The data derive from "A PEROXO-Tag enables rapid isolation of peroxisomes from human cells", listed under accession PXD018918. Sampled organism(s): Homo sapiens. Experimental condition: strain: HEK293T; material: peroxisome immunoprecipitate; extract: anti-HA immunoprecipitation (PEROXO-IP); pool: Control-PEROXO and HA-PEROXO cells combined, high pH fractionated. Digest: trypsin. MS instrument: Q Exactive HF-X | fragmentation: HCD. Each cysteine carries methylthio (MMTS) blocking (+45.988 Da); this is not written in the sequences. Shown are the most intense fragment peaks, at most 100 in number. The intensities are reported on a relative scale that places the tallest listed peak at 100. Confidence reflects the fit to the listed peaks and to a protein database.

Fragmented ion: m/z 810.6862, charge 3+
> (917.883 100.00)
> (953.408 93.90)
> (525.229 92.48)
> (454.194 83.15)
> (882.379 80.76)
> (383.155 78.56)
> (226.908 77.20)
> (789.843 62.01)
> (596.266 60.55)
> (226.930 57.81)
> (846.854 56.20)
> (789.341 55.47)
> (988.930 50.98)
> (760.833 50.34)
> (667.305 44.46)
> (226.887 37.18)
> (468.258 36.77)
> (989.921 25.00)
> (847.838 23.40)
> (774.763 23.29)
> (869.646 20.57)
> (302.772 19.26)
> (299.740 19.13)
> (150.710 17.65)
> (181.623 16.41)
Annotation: 468.258 [y4]; 760.833 [y15++]; 789.341 [y16++]; 846.854 [y17++]; 882.379 [y18++]; 917.883 [y19++]; 953.408 [y20++]; 988.930 [y21++]; 383.155 [b4]; 454.194 [b5]; 525.229 [b6]; 596.266 [b7]; 667.305 [b8]; 789.843 [y16++ iso1]
Suggested sequence: AQ[-17.0265]EAAAAAADGPPAADGEDGQDPHSK
Probability correct: 0.35